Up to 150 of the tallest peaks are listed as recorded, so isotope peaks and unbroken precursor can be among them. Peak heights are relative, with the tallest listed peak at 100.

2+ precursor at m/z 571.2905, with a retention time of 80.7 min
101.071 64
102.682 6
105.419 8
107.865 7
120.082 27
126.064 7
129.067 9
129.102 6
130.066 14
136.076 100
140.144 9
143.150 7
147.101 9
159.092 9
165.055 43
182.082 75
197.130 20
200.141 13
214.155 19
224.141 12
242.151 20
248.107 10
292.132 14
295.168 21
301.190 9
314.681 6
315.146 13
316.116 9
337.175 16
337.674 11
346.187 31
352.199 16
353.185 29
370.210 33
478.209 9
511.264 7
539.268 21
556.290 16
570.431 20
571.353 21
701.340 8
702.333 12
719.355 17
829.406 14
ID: QIQWYQLY (confident, 99%)
PTMs: none
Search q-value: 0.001
Neutral mass: 1140.566 Da
Cleavage: one end was not made by the enzyme
Fragment annotation: 101.07 is a_1 | 136.08 is immonium Y | 159.09 is immonium W | 182.08 is y_1 | 214.16 is a_2 | 224.14 is b_2-H2O | 242.15 is b_2 | 292.13 is internal YQ | 295.17 is y_2 | 315.15 is internal QW | 352.20 is b_3-H2O | 353.19 is b_3-NH3 | 370.21 is b_3 | 478.21 is internal QWY | 539.27 is b_4-NH3 | 556.29 is b_4 | 701.34 is b_5-H2O | 702.33 is b_5-NH3 | 719.36 is b_5 | 829.41 is b_6-H2O

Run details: The origin of the sample is Saccharomyces cerevisiae. Sample conditions: material: mitochondria; genotype: wild type; method: Orbitrap Exploris 480, DDA positive mode. Proteins were digested with trypsin. Fragmented by HCD.